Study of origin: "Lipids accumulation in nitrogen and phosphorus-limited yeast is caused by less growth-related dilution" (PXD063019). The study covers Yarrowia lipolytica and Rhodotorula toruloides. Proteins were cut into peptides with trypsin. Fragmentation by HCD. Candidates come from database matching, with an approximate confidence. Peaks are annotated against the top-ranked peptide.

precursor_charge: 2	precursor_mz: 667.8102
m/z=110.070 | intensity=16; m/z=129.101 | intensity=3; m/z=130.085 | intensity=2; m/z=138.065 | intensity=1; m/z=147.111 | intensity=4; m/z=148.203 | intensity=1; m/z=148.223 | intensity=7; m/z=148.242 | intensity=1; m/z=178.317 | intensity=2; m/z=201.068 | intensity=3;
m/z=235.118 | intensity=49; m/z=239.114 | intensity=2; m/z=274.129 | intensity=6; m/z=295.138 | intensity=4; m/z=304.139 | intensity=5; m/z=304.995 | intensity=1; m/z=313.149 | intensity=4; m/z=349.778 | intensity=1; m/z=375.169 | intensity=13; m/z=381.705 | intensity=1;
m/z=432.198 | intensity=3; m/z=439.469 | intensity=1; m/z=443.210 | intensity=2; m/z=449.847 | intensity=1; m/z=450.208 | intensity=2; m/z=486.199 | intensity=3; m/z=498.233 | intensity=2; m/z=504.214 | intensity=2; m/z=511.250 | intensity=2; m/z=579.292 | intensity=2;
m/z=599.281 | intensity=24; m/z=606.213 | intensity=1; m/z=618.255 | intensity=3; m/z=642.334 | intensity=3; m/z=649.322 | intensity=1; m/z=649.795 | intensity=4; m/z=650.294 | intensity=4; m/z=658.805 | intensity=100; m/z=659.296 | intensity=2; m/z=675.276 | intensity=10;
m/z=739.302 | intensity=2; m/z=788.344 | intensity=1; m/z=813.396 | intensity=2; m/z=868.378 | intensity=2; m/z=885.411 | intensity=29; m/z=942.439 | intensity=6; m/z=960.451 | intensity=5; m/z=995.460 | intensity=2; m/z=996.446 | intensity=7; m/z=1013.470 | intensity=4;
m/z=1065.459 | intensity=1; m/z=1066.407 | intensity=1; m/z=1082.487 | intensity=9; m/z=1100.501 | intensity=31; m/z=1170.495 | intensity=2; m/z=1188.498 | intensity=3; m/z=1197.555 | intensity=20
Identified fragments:
y1 +K 147.111
y2 +C(+125.05) 375.169
y3 +E 504.214
y4 +N 618.255
y5 +G 675.276
y7 +PI 885.411
y7 2+ 443.210
y8 +Q 1013.470
y9 +S 1100.501
y10 +P 1197.555
y10 2+ 599.281
b2 +HP 235.118
b4 +SQ 450.208
b9 960.451
b10 +C(+125.05) 1188.498
y1-H2O 129.101
y1-NH3 130.085
y3-H2O 486.199
y7-NH3 868.378
y8-H2O 995.460
y8-NH3 996.446
y8-H2O 2+ 498.233
y9-H2O 1082.487
b3-H2O 304.139
b4-H2O 432.198
b6-H2O 642.334
b8-H2O 813.396
b9-H2O 942.439
b10-H2O 1170.495
precursor-H2O 2+ 658.805
precursor-NH3 2+ 659.296
internal PSQ-H2O 295.138
internal PSQ 313.149
internal PIGNE 511.250
internal PIGNEC(+125.05) 739.302
imm(H) 110.070
Candidate peptides: {"HPSQPIGNEC(+125.05)K": "very high"}
Mods: N-ethylmaleimide on C10
Calculated monoisotopic mass: 1333.6085 Da
Error: -2.0 ppm
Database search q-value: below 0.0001
Order not fixed by the main ion series: P5-I6